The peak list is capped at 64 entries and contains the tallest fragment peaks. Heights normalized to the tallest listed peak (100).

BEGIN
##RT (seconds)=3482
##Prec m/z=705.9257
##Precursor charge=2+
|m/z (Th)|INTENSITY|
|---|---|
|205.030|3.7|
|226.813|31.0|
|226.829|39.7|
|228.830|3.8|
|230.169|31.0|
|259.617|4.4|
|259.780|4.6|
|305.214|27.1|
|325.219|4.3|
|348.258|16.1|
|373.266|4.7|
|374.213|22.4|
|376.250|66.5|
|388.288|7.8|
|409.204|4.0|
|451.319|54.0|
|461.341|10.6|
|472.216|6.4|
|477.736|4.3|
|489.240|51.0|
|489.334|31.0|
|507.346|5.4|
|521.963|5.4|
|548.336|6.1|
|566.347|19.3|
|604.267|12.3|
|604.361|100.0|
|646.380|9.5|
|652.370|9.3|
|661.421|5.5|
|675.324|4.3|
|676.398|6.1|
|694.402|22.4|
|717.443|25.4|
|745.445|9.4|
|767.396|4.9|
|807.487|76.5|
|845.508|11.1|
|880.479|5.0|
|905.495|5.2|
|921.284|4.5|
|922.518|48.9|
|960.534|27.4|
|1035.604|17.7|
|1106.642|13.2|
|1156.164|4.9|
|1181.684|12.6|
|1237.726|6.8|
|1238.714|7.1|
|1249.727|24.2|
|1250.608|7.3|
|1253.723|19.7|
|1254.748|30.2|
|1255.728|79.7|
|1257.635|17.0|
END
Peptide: [TMTpro]-ALDQIDK[TMTpro]
Probability: 30%
Runners-up: [TMTpro]-ALDIQDK[TMTpro] (20%); something else (50%)
Fragment ions under the best match: whole tag at 305.21 | a1+ at 348.26 | b1+ at 376.25 | y1+ at 451.32 | a2+ at 461.34 | b2+ at 489.33 | y2-H2O+ at 548.34 | y2+ at 566.35 | b3+ at 604.36 | y3-H2O+ at 661.42 | y4+ at 807.49 | b5+ at 845.51 | y5-NH3+ at 905.50 | y5+ at 922.52 | b6+ at 960.53 | y6+ at 1035.60

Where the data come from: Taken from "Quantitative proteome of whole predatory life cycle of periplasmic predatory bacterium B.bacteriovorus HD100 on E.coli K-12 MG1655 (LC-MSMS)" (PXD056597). Sample source (organism): Bdellovibrio bacteriovorus HD100. Sample conditions: strain: HD100 and K-12 MG1655; material: cell pellet; genotype: wild type; medium: Ca/HEPES buffer. The protease here was trypsin. Instrument | Orbitrap Fusion Lumos.